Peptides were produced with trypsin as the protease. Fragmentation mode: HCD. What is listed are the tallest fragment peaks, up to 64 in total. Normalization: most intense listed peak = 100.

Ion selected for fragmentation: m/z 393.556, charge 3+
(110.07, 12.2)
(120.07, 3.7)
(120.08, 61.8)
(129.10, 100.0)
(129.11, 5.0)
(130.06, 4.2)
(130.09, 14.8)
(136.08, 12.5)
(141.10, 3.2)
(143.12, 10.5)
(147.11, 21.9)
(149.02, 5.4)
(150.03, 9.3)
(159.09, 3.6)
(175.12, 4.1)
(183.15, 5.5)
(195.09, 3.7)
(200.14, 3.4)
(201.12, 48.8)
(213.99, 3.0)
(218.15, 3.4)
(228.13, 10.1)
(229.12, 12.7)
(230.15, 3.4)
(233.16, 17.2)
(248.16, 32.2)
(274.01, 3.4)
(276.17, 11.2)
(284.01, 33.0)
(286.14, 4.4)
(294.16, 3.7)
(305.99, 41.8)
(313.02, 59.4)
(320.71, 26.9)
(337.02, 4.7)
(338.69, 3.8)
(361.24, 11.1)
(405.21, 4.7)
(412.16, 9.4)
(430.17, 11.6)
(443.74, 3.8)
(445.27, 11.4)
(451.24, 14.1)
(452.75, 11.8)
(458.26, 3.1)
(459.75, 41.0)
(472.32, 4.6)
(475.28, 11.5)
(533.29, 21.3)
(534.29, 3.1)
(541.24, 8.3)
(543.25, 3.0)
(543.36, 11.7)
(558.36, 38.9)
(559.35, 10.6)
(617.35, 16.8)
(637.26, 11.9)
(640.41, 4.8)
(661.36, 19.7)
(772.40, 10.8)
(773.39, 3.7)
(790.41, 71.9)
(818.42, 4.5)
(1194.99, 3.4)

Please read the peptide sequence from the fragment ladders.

Neutral mass 1177.646 Da (precursor m/z 393.556, 3+).

We read the y series from the C-terminus, starting from water plus a proton (19.018):
y1 147.11: +128.09 = K
y2 248.16: +101.05 = T
y3 361.24: +113.08 = L/I
y4 475.28: +114.04 = N
y5 661.36: +186.08 = W
y6 790.41: +129.05 = E
Gap from the last y ion to MH+: 388.24 = a gap, not read here

Partial sequence: [388.24]EWNLTK. Each L may be isoleucine.

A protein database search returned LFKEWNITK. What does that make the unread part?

LFK weighs 388.247, for the gap of 388.24.
The peptide's calculated mass is 1177.650 Da.

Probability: 99%
Annotation: 120.08: imm(F) | 129.10: y1-H2O | 130.09: y1-NH3 | 147.11: y1 | 159.09: imm(W) | 230.15: y2-H2O | 233.16: a2 | 248.16: y2 | 361.24: y3 | 405.21: internal-FKE | 412.16: internal-EWN-H2O | 430.17: internal-EWN | 451.24: y7-NH3^2 | 458.26: y4-NH3 | 459.75: y7^2 | 475.28: y4 | 533.29: y8^2 | 543.25: internal-EWNI | 661.36: y5 | 772.40: y6-H2O | 790.41: y6 | 818.42: b6